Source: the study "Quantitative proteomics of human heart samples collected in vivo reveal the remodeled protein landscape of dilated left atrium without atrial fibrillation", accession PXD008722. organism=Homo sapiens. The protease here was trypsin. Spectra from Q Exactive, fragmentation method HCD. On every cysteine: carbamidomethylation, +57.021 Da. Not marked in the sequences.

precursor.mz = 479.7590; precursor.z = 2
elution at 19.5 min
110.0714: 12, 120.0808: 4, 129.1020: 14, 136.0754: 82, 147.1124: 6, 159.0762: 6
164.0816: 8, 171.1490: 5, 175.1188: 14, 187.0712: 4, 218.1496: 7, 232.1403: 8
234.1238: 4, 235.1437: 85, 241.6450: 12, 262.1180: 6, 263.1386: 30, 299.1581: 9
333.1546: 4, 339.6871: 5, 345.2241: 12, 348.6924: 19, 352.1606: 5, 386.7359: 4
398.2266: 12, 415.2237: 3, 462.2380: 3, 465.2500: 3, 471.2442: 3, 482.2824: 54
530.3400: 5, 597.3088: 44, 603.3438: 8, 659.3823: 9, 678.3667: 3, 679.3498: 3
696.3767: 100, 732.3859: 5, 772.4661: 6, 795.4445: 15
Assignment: YVVN(+0.98)HLGR, secure, 99%
Formula: C43H67N13O12
Monoisotopic mass: 957.5032 Da
Cleavages seen: 7 of 7
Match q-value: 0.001
From protein: NADH dehydrogenase [ubiquinone] 1 alpha subcomplex subunit 9, mitochondrial (NDUFA9, Q16795)
Protein's organism: Homo sapiens
Measured neutral mass: 957.503 Da
Ions assigned: 110.0714: Imm-H, 136.0754: Imm-Y, 175.1188: y1, 232.1403: y2, 235.1437: a2, 241.6450: y4(2+), 263.1386: b2, 299.1581: y5(2+), 345.2241: y3, 348.6924: y6(2+), 352.1606: int(VN(+0.98)H), 398.2266: y7(2+), 471.2442: precursor-17(2+), 482.2824: y4, 597.3088: y5, 679.3498: y6-17, 696.3767: y6, 795.4445: y7